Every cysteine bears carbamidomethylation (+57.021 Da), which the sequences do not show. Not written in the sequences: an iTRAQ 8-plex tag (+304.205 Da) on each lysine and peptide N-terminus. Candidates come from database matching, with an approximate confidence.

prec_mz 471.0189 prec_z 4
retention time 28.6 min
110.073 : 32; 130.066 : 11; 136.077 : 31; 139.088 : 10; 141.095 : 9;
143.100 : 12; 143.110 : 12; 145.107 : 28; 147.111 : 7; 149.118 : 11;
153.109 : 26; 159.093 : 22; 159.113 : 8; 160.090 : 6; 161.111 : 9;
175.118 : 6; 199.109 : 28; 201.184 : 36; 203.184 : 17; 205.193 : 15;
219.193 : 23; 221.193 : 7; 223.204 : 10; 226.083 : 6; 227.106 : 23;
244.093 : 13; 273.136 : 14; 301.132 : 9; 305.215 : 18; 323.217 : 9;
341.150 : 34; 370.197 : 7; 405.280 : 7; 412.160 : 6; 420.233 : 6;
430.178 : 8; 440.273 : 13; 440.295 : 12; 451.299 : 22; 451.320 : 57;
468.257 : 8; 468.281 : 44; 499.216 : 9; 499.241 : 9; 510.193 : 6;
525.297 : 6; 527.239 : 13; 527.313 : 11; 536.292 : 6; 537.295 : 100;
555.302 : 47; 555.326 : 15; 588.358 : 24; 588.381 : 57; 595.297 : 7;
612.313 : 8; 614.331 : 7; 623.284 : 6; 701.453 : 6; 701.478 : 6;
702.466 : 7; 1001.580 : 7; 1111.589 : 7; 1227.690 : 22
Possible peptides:
1) YSVPENWLHK - 99%
Formula: C74[13C]14H133N21[15N]2O22; Theoretical neutral mass: 1880.0406 Da; Error: +3.1 ppm; Backbone bonds with an ion: 7 of 9; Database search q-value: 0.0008
Peak labels:
451.320	y1
588.381	y2
701.453	y3
1001.580	y5
1227.690	y7
614.331	y7++
468.281	b1
555.302	b2
537.295	b2-H2O
440.273	a1
527.313	a2
226.083	int. EN-H2O
244.093	int. EN
273.136	int. NW-CO
301.132	int. NW
110.073	immonium H
136.077	immonium Y
159.093	immonium W
305.215	cleaved tag

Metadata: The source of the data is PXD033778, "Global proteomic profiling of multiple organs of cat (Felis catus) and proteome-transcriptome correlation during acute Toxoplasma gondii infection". Source organism: Felis catus. Proteins were subjected to digestion with trypsin. The experiment used TripleTOF 5600 as its mass spectrometer.